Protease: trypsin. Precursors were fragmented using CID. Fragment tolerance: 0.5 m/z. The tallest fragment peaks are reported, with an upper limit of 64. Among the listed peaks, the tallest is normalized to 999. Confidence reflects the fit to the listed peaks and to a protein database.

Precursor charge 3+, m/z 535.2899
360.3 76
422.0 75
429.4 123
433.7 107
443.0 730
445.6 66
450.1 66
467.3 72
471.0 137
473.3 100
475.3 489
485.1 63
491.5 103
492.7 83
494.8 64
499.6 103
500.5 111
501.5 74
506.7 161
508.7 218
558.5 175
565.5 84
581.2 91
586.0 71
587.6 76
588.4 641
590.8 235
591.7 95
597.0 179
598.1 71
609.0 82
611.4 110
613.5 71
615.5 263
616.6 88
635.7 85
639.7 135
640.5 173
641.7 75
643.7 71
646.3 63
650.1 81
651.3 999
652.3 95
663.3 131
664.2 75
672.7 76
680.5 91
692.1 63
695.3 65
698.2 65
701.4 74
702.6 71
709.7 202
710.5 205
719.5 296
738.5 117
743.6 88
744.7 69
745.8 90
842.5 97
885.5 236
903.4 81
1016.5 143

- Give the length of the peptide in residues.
  It contains 14 residues.

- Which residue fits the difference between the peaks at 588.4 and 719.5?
  The residue mass of methionine (M) is 131.0, which matches the gap of 131.1.

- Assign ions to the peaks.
  * 360.3 = y6 2+
* 443.0 = b8 2+
* 475.3 = y4
* 565.5 = b10 2+
* 588.4 = y5
* 609.0 = b11 2+
* 651.3 = b6
* 652.3 = b6 iso1
* 710.5 = y12 2+
* 719.5 = y6
* 738.5 = b7
* 885.5 = b8
* 1016.5 = b9

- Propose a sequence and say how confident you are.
  IAVHETSFMISQLK
Estimated probability: 99%

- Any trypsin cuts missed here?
  No, none.